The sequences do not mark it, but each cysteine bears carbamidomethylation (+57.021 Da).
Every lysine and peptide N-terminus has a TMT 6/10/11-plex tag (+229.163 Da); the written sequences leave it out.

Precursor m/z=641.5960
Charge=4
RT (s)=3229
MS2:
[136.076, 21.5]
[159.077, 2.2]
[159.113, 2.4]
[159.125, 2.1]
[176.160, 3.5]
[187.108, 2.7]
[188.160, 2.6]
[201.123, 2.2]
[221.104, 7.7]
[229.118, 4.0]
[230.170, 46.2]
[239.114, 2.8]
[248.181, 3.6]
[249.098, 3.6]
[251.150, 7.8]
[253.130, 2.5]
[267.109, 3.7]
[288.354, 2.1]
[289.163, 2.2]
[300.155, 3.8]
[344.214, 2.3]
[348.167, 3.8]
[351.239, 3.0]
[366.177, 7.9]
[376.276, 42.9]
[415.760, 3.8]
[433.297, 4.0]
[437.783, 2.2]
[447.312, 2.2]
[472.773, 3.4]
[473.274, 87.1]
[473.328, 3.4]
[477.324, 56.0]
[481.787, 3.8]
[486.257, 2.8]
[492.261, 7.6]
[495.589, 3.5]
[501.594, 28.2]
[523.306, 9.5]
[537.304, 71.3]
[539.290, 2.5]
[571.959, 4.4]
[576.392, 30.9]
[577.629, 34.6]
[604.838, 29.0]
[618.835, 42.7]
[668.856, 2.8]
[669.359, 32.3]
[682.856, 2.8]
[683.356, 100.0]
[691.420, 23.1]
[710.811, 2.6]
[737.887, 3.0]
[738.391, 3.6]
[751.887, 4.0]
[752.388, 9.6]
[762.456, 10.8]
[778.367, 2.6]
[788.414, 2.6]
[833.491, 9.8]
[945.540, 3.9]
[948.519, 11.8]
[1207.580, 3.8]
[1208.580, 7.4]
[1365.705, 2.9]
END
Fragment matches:
m/z 376.276: y1 +K
m/z 477.324: y2 +T
m/z 576.392: y3 +V
m/z 691.420: y4 +D
m/z 762.456: y5 +A
m/z 833.491: y6 +A
m/z 948.519: y7 +D
m/z 344.214: b1 +N
m/z 351.239: b2(2+) +K
m/z 415.760: b3(2+) +E
m/z 945.540: b4 +D
m/z 473.274: b4(2+)
m/z 537.304: b5(2+) +Q
m/z 618.835: b6(2+) +Y
m/z 1365.705: b7 +E
m/z 683.356: b7(2+)
m/z 751.887: b8(2+) +H
m/z 501.594: b8(3+)
m/z 539.290: b9(3+) +L
m/z 577.629: b10(3+) +D
m/z 201.123: internal VT
m/z 229.118: internal LD
m/z 239.114: internal EH-28
m/z 249.098: internal EH-18
m/z 251.150: internal HL
m/z 267.109: internal EH
m/z 300.155: internal LDA
m/z 366.177: internal HLD
m/z 136.076: immonium Y
m/z 230.170: intact tag
Best match: NKEDQYEHLDAADVTK
Certainty: secure, 99%
Chemical formula: C103[13C]12H182N25[15N]3O37 | Monoisotopic mass: 2562.3534 Da | Precursor error: +0.6 ppm | Intensity explained: 78% | Bonds covered: 15 of 15 | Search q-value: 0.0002 | Protein match: Heat shock 70 kDa protein 4 (Hspa4, Q61316) | Protein positions: 719-734 | Taxon: Mus musculus

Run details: Sample species: Mus musculus. Sample details: material: liver. Protease: trypsin. Tandem mass spectra were obtained on Q Exactive HF.